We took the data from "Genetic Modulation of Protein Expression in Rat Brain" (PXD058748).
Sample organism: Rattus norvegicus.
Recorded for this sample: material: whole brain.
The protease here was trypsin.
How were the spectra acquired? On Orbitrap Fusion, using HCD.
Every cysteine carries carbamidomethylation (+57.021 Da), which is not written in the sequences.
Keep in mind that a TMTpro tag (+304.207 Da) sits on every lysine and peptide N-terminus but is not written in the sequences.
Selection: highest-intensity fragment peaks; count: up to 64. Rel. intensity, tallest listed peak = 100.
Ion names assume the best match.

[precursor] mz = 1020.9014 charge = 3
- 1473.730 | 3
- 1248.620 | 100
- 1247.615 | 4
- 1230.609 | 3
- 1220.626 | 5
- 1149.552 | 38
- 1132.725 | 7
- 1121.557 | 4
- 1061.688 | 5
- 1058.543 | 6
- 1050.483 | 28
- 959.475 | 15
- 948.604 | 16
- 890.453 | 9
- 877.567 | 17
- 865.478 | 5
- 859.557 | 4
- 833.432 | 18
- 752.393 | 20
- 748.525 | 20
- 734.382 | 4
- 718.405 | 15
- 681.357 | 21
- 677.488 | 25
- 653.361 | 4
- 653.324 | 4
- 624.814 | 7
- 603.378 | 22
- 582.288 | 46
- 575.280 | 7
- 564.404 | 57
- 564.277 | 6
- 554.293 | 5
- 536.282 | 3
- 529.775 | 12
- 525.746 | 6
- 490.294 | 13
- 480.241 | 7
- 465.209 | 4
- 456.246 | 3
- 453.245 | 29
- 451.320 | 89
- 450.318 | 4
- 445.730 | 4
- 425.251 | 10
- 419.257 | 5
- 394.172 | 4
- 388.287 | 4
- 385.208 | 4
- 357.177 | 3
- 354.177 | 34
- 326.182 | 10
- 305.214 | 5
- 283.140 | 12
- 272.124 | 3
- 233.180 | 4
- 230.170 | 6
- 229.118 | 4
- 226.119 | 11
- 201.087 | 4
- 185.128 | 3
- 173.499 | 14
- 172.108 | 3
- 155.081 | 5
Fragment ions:
m/z 155.081: internal PG
m/z 185.128: internal AI
m/z 201.087: internal AE
m/z 226.119: internal PGA
m/z 229.118: internal ID
m/z 272.124: internal AEA
m/z 283.140: internal PGAG
m/z 305.214: cleaved tag
m/z 354.177: internal PGAGA
m/z 357.177: internal GAVE
m/z 385.208: internal ALAE
m/z 419.257: b1
m/z 451.320: y1
m/z 453.245: internal PGAGAV
m/z 490.294: b2
m/z 564.404: y2
m/z 603.378: b3
m/z 677.488: y3
m/z 718.405: b4
m/z 748.525: y4
m/z 833.432: b5
m/z 859.557: y5-H2O
m/z 877.567: y5
m/z 890.453: b6
m/z 948.604: y6
m/z 1050.483: b7
m/z 1061.688: y7
m/z 1121.557: a8
m/z 1132.725: y8
m/z 1149.552: b8
m/z 1220.626: a9
m/z 1230.609: b9-H2O
m/z 1248.620: b9
m/z 1473.730: b12
Putative IDs: {"NAIDDGCVVPGAGAVEVALAEALIK": "99%"}
Monoisotopic mass: 3059.6822 Da | Precursor error: +0.1 ppm | Intensity explained: 71% | Bond coverage: 18 of 24 | Taxon: Rattus norvegicus